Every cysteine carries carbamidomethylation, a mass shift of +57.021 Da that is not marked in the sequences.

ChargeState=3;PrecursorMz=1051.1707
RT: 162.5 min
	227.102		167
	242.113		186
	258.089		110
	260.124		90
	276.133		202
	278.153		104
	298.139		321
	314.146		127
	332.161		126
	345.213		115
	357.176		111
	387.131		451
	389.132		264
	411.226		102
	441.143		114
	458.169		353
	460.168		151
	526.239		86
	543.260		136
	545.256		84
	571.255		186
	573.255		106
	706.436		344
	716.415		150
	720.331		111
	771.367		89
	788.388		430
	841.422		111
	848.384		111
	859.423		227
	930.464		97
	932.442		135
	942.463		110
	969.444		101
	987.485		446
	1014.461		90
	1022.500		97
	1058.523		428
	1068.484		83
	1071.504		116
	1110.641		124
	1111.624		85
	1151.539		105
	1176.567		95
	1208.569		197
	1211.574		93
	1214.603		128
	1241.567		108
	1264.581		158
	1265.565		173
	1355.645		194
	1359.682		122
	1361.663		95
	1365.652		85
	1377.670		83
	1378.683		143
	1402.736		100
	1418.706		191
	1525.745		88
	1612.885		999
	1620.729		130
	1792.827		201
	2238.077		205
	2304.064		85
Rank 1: LNEAEKEFQSMQNAIGFGVAGAAPGSGLSDR
Confidence in the match: good
Calculated monoisotopic mass: 3150.5040 Da
Precursor error: -4.4 ppm
Matched intensity: 29%
Backbone bonds with an ion: 12 of 30
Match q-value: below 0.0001
Measured neutral mass: 3150.490 Da
Order taken from the database: L1-E3, A4-Q9, M11-A14, G18-V19, P24-R31
Matched peaks: 788.388 y(8), 859.423 y(9), 930.464 y(10), 987.485 y(11), 1058.523 y(12), 1214.603 y(14), 1361.663 y(15), 1418.706 y(16), 357.176 b(3), 545.256 b(9) 2+, 1176.567 b(10), 1620.729 b(14), 969.444 b(17) 2+, 771.367 y(8)-NH3, 841.422 y(9)-H2O, 1071.504 b(9)-H2O, 242.113 int. PGS, 314.146 int. QNA

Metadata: Organism: Schistosoma mansoni. Sample conditions: material: male posterior third (back end); time: adult, 45 days after mouse infection; sex: male. The enzyme used for digestion was trypsin.